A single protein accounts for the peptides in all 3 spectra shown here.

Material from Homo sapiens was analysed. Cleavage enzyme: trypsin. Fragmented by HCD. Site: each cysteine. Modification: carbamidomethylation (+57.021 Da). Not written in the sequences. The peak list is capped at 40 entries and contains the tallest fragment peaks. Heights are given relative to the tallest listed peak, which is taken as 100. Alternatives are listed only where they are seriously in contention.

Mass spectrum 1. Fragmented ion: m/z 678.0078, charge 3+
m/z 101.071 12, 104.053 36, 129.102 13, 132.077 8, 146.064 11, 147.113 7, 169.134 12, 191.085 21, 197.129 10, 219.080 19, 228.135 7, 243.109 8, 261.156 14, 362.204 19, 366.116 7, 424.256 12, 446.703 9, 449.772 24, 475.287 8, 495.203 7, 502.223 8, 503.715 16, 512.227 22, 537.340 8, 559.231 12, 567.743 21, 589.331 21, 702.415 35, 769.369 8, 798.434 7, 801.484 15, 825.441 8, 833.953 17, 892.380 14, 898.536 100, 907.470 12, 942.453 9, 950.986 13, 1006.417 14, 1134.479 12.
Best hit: MSM[Oxidation]ANRGQNQPVLNITNK, high
Annotated peaks: 147.113 y1, 261.156 y2, 362.204 y3, 475.287 y4, 589.331 y5, 702.415 y6, 801.484 y7, 898.536 y8, 449.772 y8^2, 798.434 y14^2, 833.953 y15^2, 907.470 y16^2, 950.986 y17^2, 219.080 b2, 366.116 b3, 892.380 b8, 1006.417 b9, 503.715 b9^2, 1134.479 b10, 567.743 b10^2, 129.102 y1-H2O, 825.441 y15-NH3^2, 495.203 b9-NH3^2, 559.231 b10-NH3^2, 191.085 a2, 169.134 internal-PV-CO, 197.129 internal-PV, 228.135 internal-LN, 243.109 internal-QN, 424.256 internal-PVLN, 537.340 internal-PVLNI, 101.071 imm. Q, 104.053 imm. M

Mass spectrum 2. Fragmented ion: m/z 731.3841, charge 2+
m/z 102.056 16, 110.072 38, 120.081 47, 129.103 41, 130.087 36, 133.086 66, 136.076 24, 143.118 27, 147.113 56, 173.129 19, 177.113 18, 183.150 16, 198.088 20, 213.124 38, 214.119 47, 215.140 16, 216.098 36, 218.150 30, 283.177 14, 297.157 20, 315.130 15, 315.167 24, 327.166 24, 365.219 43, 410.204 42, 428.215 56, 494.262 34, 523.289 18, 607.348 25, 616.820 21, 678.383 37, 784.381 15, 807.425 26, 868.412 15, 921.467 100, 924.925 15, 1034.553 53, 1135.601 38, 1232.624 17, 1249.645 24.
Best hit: [Acetyl]-AVNTLNEALEFAK, high
Annotated peaks: 147.113 y1, 218.150 y2, 365.219 y3, 494.262 y4, 607.348 y5, 678.383 y6, 807.425 y7, 921.467 y8, 1034.553 y9, 1135.601 y10, 1249.645 y11, 213.124 b2, 327.166 b3, 428.215 b4, 784.381 b7, 129.103 y1-H2O, 130.087 y1-NH3, 1232.624 y11-NH3, 410.204 b4-H2O, 523.289 b5-H2O, 198.088 internal-NT-H2O, 214.119 internal-VN, 215.140 internal-TL, 216.098 internal-NT, 297.157 internal-VNT-H2O, 315.130 internal-NEA, 315.167 internal-VNT, 102.056 imm. E, 120.081 imm. F

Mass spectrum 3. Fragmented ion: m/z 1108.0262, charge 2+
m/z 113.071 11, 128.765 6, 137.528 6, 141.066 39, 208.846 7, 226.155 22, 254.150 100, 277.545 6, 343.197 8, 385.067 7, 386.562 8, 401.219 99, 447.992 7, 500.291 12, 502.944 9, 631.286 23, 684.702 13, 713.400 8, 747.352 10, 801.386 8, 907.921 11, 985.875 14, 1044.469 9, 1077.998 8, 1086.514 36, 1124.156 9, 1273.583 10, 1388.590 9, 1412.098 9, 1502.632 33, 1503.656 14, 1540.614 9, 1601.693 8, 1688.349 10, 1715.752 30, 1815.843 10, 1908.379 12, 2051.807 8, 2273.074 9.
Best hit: [Carbamyl]-PLFVNVNDQTNEGIMHESK, high
Annotated peaks: 631.286 y5, 801.386 y7, 1044.469 y9, 1273.583 y11, 1388.590 y12, 1502.632 y13, 1601.693 y14, 1715.752 y15, 907.921 y16^2, 141.066 b1, 254.150 b2, 401.219 b3, 500.291 b4, 713.400 b6, 113.071 a1, 226.155 a2

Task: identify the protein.
Carbamoyl-phosphate synthase [ammonia], mitochondrial (CPS1, P31327).

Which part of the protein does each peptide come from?
MSMANRGQNQPVLNITNK (311-328), PLFVNVNDQTNEGIMHESK (351-369), AVNTLNEALEFAK (1108-1120).

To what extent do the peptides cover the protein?
Sequence coverage: 50/1500 residues, 3%.